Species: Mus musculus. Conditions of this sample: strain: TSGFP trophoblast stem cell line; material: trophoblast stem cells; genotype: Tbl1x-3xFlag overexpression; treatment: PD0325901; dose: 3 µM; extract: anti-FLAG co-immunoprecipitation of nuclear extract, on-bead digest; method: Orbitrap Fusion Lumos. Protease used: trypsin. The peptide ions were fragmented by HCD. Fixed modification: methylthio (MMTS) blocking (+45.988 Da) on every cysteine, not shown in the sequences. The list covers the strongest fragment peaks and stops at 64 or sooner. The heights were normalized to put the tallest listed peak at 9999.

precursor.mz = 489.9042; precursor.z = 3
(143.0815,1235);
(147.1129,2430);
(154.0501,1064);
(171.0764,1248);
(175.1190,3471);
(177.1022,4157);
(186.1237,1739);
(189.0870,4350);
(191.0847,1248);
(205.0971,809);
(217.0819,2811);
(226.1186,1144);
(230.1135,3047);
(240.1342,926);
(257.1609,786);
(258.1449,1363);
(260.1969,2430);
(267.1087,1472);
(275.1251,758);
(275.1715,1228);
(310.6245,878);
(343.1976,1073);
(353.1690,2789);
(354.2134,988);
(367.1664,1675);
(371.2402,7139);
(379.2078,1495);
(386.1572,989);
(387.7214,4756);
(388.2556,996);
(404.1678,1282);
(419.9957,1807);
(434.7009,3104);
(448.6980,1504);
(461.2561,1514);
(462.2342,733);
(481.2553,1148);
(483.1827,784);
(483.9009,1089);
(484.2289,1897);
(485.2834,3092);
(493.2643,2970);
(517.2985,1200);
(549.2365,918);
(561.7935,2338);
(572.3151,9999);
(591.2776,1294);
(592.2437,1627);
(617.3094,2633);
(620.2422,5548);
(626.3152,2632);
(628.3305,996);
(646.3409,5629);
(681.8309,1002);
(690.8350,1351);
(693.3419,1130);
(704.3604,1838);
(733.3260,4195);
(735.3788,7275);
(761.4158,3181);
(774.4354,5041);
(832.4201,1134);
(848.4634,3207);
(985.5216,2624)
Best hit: SEEHHLYSNPVR (0.99)
Chemical formula: C63H94N20O21
Error: +0.4 ppm
Protein match: U2 snRNP-associated SURP motif-containing protein (U2surp, Q6NV83)
Residues: 811-822
Species: Mus musculus
Neutral mass: 1466.691 Da
Stretches of unproven order: P10-V11
Ions assigned: y_1 at 175.1190; y_3++ at 186.1237; a_2 at 189.0870; b_2 at 217.0819; y_2-NH3 at 257.1609; internal EH at 267.1087; internal HH at 275.1251; b_5++ at 310.6245; y_3-NH3 at 354.2134; b_6++ at 367.1664; y_3 at 371.2402; internal EHH-H2O at 386.1572; internal EHH at 404.1678; b_7++ at 448.6980; b_4 at 483.1827; precursor-H2O+++ at 483.9009; precursor-NH3+++ at 484.2289; y_4 at 485.2834; y_8++ at 493.2643; b_9++ at 549.2365; y_9++ at 561.7935; y_5 at 572.3151; a_5 at 592.2437; y_10-H2O++ at 617.3094; b_5 at 620.2422; y_10++ at 626.3152; y_11-H2O++ at 681.8309; y_11++ at 690.8350; b_6 at 733.3260; y_6 at 735.3788; y_7 at 848.4634; y_8 at 985.5216
Likely co-fragmented peptide: GFKEEIQK, charge 2, m/z 489.77; its peaks: y_1 at 147.1129; b_2 at 205.0971; y_2 at 275.1715; y_3 at 388.2556; b_4 at 462.2342; y_4 at 517.2985; b_5 at 591.2776; y_5 at 646.3409; b_6 at 704.3604; y_6 at 774.4354; b_7 at 832.4201